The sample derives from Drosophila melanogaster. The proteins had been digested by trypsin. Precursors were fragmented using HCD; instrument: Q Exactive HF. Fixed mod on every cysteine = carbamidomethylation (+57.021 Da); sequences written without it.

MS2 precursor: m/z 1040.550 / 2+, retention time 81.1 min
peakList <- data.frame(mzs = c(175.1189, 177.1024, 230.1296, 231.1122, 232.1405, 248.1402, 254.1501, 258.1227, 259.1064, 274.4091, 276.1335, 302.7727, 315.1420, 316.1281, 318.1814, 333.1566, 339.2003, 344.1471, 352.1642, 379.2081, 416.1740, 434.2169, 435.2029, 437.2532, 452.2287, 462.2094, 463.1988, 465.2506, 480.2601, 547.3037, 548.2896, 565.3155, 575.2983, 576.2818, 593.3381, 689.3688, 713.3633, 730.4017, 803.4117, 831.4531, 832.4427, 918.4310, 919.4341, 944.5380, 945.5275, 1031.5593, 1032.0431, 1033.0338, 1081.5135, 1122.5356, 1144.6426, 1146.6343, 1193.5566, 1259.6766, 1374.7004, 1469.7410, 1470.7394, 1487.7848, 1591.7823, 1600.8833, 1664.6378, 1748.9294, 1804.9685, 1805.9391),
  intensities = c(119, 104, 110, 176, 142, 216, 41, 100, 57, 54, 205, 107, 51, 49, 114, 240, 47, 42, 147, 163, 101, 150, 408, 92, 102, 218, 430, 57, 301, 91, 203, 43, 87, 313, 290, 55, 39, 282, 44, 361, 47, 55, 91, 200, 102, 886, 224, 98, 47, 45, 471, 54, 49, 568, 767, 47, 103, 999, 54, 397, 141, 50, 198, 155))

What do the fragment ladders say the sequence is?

The precursor ion (m/z 1040.550, charge 2+) has a neutral mass of 2079.085 Da.

We read the y series from the C-terminus, starting from water plus a proton (19.018):
y1 175.1189: +156.1011 = R
y2 232.1405: +57.0216 = G
y3 379.2081: +147.0676 = F
y4 480.2601: +101.0520 = T
y5 593.3381: +113.0780 = L/I
y6 730.4017: +137.0636 = H
y7 831.4531: +101.0514 = T
y8 944.5380: +113.0849 = L/I
y9 1031.5593: +87.0213 = S
y10 1144.6426: +113.0833 = L/I
y11 1259.6766: +115.0340 = D
y12 1374.7004: +115.0238 = D
y13 1487.7848: +113.0844 = L/I
y14 1600.8833: +113.0985 = L/I
y16 1804.9685: +204.0852 = tentatively F + G, order unknown
Delta mass, final y ion to intact peptide (MH+): 275.12 = tentatively F + Q, or K + M(+15.99), order unknown

The b-ion series, read from the N-terminus, with a start of 1.007 (one proton):
b2 276.1335: +275.1262 = tentatively F + Q, or K + M(+15.99), order unknown
b3 333.1566: +57.0231 = G

The complement of y 1600.8833 lies 147.06 from b 333.1566: F

That gives [gap 275.1262]GFLLDDLSLTHLTFGR; these steps do not settle the rest. Leu and Ile weigh the same, so both are written L.

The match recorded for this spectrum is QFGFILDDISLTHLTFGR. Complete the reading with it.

275.1262 Da is QF, whose residues add up to 275.127.
Calculated mass 2079.079 Da; observed 2079.085 Da.

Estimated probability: 0.99
Explained peaks:
y1	175.1189
y2	232.1405
y3	379.2081
y4	480.2601
y5	593.3381
y6	730.4017
y7	831.4531
y8	944.5380
y9	1031.5593
y10	1144.6426
y11	1259.6766
y12	1374.7004
y13	1487.7848
y14	1600.8833
y16	1804.9685
b2	276.1335
b3	333.1566
y6-NH3	713.3633
b2-H2O	258.1227
b2-NH3	259.1064
b3-H2O	315.1420
b3-NH3	316.1281
b4-H2O	462.2094
b4-NH3	463.1988
b5-H2O	575.2983
b5-NH3	576.2818
b6-NH3	689.3688
b7-H2O	803.4117
b8-H2O	918.4310
b8-NH3	919.4341
b13-H2O	1469.7410
b13-NH3	1470.7394
a2	248.1402
prec-NH3^2+	1032.0431
GFI internal	318.1814
LDD internal	344.1471
FGF internal	352.1642
FGFI internal	465.2506